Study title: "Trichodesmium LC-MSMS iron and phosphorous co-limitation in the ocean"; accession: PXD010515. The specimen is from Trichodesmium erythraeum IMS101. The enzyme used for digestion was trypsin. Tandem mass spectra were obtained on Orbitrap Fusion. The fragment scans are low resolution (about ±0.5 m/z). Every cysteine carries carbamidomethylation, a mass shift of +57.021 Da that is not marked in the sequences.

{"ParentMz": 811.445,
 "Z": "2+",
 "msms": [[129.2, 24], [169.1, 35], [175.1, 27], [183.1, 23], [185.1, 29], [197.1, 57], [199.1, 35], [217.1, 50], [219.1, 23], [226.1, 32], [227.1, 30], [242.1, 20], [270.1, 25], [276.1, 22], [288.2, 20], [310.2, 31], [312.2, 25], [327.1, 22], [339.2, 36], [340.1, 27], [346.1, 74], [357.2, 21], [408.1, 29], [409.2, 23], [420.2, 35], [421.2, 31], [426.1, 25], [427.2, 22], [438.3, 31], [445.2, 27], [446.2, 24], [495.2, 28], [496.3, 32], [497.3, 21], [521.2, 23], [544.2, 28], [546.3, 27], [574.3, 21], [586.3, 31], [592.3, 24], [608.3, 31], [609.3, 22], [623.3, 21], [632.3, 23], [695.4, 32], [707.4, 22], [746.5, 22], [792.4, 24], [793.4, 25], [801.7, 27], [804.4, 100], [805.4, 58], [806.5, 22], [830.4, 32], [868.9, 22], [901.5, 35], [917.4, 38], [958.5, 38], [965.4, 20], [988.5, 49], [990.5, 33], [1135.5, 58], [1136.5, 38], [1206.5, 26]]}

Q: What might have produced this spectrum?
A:
1. SEEVFILPVGIQYK [99%]

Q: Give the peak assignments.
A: y2 310.2 | y3 438.3 | y5 608.3 | y6 707.4 | y7 804.4 | y8 917.4 | b2 217.1 | b3 346.1 | b4 445.2 | b5 592.3 | y1-H2O 129.2 | y3-H2O 420.2 | b2-H2O 199.1 | b5-H2O 574.3 | y7 M+1 805.4

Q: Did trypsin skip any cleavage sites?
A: No missed sites.

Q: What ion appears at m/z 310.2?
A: m/z 310.2: y2, the last 2 residues (YK), charge 1+.